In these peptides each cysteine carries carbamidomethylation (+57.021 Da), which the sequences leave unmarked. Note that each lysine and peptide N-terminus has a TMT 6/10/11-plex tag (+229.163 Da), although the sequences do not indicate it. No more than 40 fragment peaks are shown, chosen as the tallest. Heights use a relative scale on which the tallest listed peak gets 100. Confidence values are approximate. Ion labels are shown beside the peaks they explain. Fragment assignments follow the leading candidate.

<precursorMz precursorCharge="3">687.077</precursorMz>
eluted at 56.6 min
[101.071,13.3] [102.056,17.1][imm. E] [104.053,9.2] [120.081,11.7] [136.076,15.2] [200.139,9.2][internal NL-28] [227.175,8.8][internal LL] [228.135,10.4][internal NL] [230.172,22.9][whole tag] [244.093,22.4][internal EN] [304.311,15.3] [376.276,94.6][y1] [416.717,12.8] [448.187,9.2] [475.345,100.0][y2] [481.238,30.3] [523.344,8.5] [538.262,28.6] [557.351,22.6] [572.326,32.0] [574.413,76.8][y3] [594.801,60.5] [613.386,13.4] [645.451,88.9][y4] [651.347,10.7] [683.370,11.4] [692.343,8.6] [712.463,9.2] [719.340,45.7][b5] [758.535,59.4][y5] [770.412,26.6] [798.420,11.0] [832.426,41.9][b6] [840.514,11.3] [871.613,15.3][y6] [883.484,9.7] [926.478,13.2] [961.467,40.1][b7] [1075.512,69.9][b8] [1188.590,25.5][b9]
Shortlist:
* ETSGN(+0.98)LENLLLAVVK | 90%
Modified residues: deamidation on N5
Molecular formula: C86[13C]8H161N19[15N]2O29
Explained intensity: 65%
Bonds covered: 10 of 14
Source protein: Annexin A5 (Anxa5, P14668)
Organism: Rattus norvegicus
Order not fixed by the main ion series: E1-N5

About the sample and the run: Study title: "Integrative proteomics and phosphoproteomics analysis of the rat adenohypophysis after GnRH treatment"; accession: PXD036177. The sample under study is from Rattus norvegicus. Conditions of this sample: material: adenohypophysis; multiplexed conditions: negative control and GnRH (gonadorelin) treated. Protein digestion was performed with trypsin. Peptides were fragmented with HCD and the spectra were recorded on Q Exactive HF.